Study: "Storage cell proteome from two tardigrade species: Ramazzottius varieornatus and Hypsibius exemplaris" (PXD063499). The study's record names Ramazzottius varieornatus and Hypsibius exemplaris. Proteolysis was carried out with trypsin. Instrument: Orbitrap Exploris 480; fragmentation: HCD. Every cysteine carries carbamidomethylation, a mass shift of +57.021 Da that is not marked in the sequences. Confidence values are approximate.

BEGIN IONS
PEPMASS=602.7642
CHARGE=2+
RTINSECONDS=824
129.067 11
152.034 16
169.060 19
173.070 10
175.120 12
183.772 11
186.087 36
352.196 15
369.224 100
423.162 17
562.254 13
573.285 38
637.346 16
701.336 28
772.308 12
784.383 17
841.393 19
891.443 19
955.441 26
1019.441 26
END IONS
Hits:
1) GQNGM[+15.9949]QGM[+15.9949]PPR (confidence 99%)
Modifications: oxidation on M5 and oxidation on M8 | Calculated monoisotopic mass: 1203.5125 Da | Precursor mass error: +1.1 ppm | Matched intensity: 75% | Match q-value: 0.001 | Observed mass: 1203.514 Da | Order not fixed by the main ion series: G1-Q2, N3-M5, G7-M8
Interpreted peaks: 169.06 (b2-NH3), 175.12 (y1), 186.09 (b2), 352.20 (y3-NH3), 369.22 (y3), 573.29 (y5), 637.35 (y6-CH4SO), 701.34 (y6), 772.31 (b8-CH4SO), 841.39 (y8-CH4SO), 955.44 (y9-CH4SO), 1019.44 (y9)